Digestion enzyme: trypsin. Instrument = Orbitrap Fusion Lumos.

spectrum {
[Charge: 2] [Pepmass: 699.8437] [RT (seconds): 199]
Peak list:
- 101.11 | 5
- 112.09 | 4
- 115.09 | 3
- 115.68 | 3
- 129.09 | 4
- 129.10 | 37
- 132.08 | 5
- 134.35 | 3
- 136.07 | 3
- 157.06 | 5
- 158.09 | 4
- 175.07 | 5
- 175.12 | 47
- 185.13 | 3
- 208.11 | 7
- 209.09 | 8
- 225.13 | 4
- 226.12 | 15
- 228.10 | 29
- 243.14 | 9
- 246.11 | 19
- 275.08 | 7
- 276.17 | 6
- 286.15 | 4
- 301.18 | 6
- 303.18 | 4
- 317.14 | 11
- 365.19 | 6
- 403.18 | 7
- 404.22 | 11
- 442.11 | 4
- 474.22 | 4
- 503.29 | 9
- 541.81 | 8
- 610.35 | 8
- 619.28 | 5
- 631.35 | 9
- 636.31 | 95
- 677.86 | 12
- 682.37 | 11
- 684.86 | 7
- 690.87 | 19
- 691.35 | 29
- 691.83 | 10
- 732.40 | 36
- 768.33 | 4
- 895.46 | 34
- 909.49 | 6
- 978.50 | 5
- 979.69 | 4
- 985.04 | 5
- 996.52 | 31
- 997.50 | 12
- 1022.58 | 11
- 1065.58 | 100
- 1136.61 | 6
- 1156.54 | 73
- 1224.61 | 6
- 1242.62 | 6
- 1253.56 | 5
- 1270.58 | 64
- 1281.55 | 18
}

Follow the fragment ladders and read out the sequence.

The uncharged mass of the precursor at m/z 699.8437 (2+) is 1397.673 Da.

With water plus a proton (19.018) as the starting point, the y ladder from the C-terminus reads:
y1 175.12: +156.10 = R
y2 276.17: +101.05 = T
y3 404.22: +128.05 = Q
y4 503.29: +99.07 = V
y5 631.35: +128.06 = Q
y6 732.40: +101.05 = T
y7 895.46: +163.06 = Y
y8 996.52: +101.06 = T
y9 1156.54: +160.02 = C(+57.02)
y10 1270.58: +114.04 = N
Subtracting the last y ion from MH+: 128.10 = K

Series: b; read from: N-terminus; start: a proton (1.007):
b2 243.14: +242.13 = a gap that fits E + L/I, or K + N (order open)
b3 403.18: +160.04 = C(+57.02)

The matched sequence, KNC(+57.02)TYTQVQTR, has a theoretical mass of 1397.672 Da.

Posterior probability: 0.99
Peak labels: 1156.54 y9+, 1270.58 y10+, 175.12 y1+, 732.40 y6+, 895.46 y7+, 996.52 y8+, 226.12 b2-NH3+, 404.22 y3+, 243.14 b2+, 631.35 y5+, 503.29 y4+, 403.18 b3+, 275.08 internal NC(+57.02), 276.17 y2+, 978.50 y8-H2O+, 1253.56 y10-NH3+, 101.11 a1+, 112.09 imm R-NH3, 158.09 y1-NH3+, 225.13 b2-H2O+, 136.07 imm Y